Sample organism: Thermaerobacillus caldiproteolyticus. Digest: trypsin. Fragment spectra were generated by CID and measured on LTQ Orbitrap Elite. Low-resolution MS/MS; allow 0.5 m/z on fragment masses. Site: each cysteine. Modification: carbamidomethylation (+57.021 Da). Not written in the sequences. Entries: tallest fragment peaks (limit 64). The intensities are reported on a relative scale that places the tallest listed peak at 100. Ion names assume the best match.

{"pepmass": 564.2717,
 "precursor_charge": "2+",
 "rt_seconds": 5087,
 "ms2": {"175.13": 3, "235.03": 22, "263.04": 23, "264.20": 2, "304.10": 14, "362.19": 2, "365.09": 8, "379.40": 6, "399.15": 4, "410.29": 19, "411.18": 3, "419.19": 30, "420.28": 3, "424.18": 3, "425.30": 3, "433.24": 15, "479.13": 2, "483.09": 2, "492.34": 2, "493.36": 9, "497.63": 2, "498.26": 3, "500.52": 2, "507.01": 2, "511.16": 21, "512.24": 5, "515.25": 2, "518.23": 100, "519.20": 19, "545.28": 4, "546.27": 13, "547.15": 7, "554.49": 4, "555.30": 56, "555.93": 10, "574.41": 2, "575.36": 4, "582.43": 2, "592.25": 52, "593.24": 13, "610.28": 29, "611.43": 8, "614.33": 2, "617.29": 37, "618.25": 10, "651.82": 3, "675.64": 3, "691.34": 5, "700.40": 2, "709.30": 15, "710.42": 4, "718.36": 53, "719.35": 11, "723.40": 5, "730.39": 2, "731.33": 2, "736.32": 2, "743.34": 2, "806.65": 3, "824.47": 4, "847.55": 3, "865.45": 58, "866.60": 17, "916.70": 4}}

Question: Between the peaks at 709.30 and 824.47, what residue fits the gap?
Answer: The gap is 115.17, which matches aspartate (D), residue mass 115.03.

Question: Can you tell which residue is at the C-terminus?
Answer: It is arginine (R).

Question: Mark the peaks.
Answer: y1 = 175.13, a2 = 235.03, b2 = 263.04, y2 = 304.10, b3 = 410.29, b3 13C = 411.18, y3 = 419.19, y3 13C = 420.28, y7++ = 433.24, b4 = 511.16, b4 13C = 512.24, y4 = 518.23, y4 13C = 519.20, precursor-H2O++ = 555.30, b5-H2O = 592.25, b5-H2O 13C = 593.24, b5 = 610.28, b5 13C = 611.43, y5 = 617.29, y5 13C = 618.25, b6-H2O = 691.34, b6 = 709.30, b6 13C = 710.42, y6 = 718.36, y6 13C = 719.35, b7 = 824.47, y7 = 865.45, y7 13C = 866.60

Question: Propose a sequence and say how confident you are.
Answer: DFFTVVDER [99%]

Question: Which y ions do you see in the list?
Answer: y1, y2, y3, y4, y5, y6 and y7.

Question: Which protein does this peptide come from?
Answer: Nitroreductase (HNR31_000991, A0A7W0BX59), residues 10 to 18.

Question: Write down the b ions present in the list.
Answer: b2, b3, b4, b5, b6 and b7.

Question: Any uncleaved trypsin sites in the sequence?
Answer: No.